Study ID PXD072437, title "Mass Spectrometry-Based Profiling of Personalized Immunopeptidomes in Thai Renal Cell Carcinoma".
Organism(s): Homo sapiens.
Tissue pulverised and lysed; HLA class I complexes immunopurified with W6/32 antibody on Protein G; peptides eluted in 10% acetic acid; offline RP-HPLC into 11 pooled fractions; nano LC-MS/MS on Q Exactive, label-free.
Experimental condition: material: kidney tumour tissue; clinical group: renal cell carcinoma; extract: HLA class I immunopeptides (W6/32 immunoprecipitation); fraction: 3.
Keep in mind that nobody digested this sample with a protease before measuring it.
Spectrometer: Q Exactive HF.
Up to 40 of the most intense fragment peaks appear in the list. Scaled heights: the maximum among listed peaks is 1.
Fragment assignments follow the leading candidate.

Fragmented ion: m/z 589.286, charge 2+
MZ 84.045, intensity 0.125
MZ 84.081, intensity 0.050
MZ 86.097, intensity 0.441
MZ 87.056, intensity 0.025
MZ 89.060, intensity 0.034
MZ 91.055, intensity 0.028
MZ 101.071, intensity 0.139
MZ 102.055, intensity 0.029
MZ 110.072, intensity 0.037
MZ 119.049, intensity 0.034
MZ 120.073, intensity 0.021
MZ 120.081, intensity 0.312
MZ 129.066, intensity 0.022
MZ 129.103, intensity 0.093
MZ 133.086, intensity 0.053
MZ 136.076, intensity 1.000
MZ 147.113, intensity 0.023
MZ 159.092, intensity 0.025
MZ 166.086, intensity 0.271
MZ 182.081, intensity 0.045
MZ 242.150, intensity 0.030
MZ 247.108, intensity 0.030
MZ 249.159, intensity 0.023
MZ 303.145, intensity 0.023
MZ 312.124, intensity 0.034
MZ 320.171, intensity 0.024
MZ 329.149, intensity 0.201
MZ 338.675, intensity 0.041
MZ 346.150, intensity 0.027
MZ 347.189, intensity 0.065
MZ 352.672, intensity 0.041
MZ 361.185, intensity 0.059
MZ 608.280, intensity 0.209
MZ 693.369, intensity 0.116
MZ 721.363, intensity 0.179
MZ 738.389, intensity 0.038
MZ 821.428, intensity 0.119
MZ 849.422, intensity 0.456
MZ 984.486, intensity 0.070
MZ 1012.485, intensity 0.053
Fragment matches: {"y1 +F": 166.086, "y2 +Y": 329.149, "b2 +YR": 320.171, "b5 +SSN": 608.280, "b6 +L": 721.363, "b6^2": 361.185, "b7 +Q": 849.422, "b8 +Y": 1012.485, "b2-NH3": 303.145, "b6-NH3^2": 352.672, "a6": 693.369, "a7": 821.428, "a8": 984.486, "internal-LQ": 242.150, "immonium Q-NH3": 84.045, "immonium L/I": 86.097, "immonium N": 87.056, "immonium Q": 101.071, "immonium F": 120.081, "immonium Y": 136.076}
Possible peptides:
1) YRSSNLQYF 0.99
Modified residues: none
Calculated mass: 1176.5564 Da
Share of listed intensity explained: 84%
Order taken from the database: Y1-R2, S3-N5